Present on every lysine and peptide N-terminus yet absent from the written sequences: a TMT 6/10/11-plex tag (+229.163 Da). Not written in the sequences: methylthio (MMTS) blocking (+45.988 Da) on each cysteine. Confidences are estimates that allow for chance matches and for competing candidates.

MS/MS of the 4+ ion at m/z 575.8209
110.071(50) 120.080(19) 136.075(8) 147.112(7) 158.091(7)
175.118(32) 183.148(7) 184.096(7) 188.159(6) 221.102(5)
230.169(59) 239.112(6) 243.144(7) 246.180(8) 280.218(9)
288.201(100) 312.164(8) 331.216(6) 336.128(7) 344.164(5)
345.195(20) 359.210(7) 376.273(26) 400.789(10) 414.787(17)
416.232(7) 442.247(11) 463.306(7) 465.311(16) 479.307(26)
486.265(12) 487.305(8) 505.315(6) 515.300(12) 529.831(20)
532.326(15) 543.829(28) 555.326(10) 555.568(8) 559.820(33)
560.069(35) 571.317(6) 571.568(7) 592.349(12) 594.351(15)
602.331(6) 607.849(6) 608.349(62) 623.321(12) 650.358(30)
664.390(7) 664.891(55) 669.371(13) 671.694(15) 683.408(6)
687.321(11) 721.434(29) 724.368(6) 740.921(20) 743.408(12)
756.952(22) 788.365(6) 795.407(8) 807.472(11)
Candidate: KLQEEELLATHM(ox)DIR
Confidence: firm, 99%
Other contenders: -
Mods: oxidation on M12; Formula: C94[13C]8H172N24[15N]2O31S; Bonds covered: 10 of 14; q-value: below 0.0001; Neutral mass: 2299.254 Da; Stretches of unproven order: K1-Q3, H11-D13
Identified fragments:
110.071(50)[imm(H)] 120.080(19)[unknown] 136.075(8)[unknown] 147.112(7)[unknown] 158.091(7)[y(1)-NH3]
175.118(32)[y(1)] 183.148(7)[unknown] 184.096(7)[unknown] 188.159(6)[unknown] 221.102(5)[internal-TH-H2O]
230.169(59)[intact tag] 239.112(6)[internal-TH] 243.144(7)[unknown] 246.180(8)[unknown] 280.218(9)[unknown]
288.201(100)[y(2)] 312.164(8)[y(5)-CH4SO²⁺] 331.216(6)[unknown] 336.128(7)[unknown] 344.164(5)[y(5)²⁺]
345.195(20)[unknown] 359.210(7)[unknown] 376.273(26)[unknown] 400.789(10)[unknown] 414.787(17)[b(3)²⁺]
416.232(7)[unknown] 442.247(11)[unknown] 463.306(7)[unknown] 465.311(16)[unknown] 479.307(26)[b(4)²⁺]
486.265(12)[y(4)-CH4SO] 487.305(8)[unknown] 505.315(6)[unknown] 515.300(12)[unknown] 529.831(20)[unknown]
532.326(15)[unknown] 543.829(28)[b(5)²⁺] 555.326(10)[unknown] 555.568(8)[unknown] 559.820(33)[prec-CH4SO⁴⁺]
560.069(35)[prec-CH4SO⁴⁺ isotope] 571.317(6)[prec-H2O⁴⁺] 571.568(7)[prec-NH3⁴⁺] 592.349(12)[unknown] 594.351(15)[unknown]
602.331(6)[unknown] 607.849(6)[unknown] 608.349(62)[b(6)²⁺] 623.321(12)[y(5)-CH4SO] 650.358(30)[unknown]
664.390(7)[unknown] 664.891(55)[b(7)²⁺] 669.371(13)[unknown] 671.694(15)[b(13)³⁺] 683.408(6)[unknown]
687.321(11)[y(5)] 721.434(29)[b(8)²⁺] 724.368(6)[y(6)-CH4SO] 740.921(20)[unknown] 743.408(12)[unknown]
756.952(22)[b(9)²⁺] 788.365(6)[y(6)] 795.407(8)[y(7)-CH4SO] 807.472(11)[b(10)²⁺]

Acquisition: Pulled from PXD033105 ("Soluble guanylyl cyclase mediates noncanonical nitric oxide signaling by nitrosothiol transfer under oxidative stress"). Organisms in this study: Mus musculus and Rattus norvegicus. The study asks how soluble guanylyl cyclase (GC1) alpha subunit transfers nitrosothiols to other proteins (transnitrosation) under oxidative stress, including to oxidized thioredoxin 1 and RhoA. Cysteine S-nitrosation targets were identified by TMT-labelled quantitative proteomics with biotin-switch enrichment of modified peptides. Enzyme used for proteolysis: trypsin. These spectra were measured on Q Exactive HF.